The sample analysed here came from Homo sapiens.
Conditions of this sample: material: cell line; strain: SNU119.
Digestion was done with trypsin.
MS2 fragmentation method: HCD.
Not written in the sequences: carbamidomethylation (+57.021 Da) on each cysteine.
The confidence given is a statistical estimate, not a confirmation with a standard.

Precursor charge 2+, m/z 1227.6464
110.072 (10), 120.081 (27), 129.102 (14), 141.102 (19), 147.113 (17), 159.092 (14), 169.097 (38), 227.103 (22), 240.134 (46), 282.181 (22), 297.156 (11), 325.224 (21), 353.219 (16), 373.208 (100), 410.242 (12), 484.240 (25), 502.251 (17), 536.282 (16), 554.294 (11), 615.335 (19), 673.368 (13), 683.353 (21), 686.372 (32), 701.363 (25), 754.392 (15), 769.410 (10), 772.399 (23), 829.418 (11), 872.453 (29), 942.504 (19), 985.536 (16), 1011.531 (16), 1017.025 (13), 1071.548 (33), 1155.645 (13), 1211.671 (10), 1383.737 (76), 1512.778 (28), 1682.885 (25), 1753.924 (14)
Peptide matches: {"APALGGSFAGLEPMGLLWALEPEK": "confident, 99%"}
Calculated mass: 2453.2665 Da
Mass error: +4.8 ppm
Share of listed intensity explained: 92%
Backbone bonds with an ion: 18 of 23
Neutral mass: 2453.278 Da
Order taken from the database: A1-P2, G6-S7, P13-M14, G15-L16, P22-E23
Peak identities: {"immonium F": 120.081, "y1-H2O": 129.102, "a2": 141.102, "y1": 147.113, "immonium W": 159.092, "b2": 169.097, "internal EP": 227.103, "b3": 240.134, "internal PAL": 282.181, "a4": 325.224, "b4": 353.219, "y3": 373.208, "b5": 410.242, "y4-H2O": 484.240, "y4": 502.251, "b7-H2O": 536.282, "b7": 554.294, "y5": 615.335, "a8": 673.368, "b8-H2O": 683.353, "y6": 686.372, "b8": 701.363, "b9-H2O": 754.392, "b9": 772.399, "b10": 829.418, "y7": 872.453, "b11": 942.504, "y8": 985.536, "b12": 1071.548, "y10": 1155.645, "y12": 1383.737, "y13": 1512.778, "y15": 1682.885, "y16": 1753.924}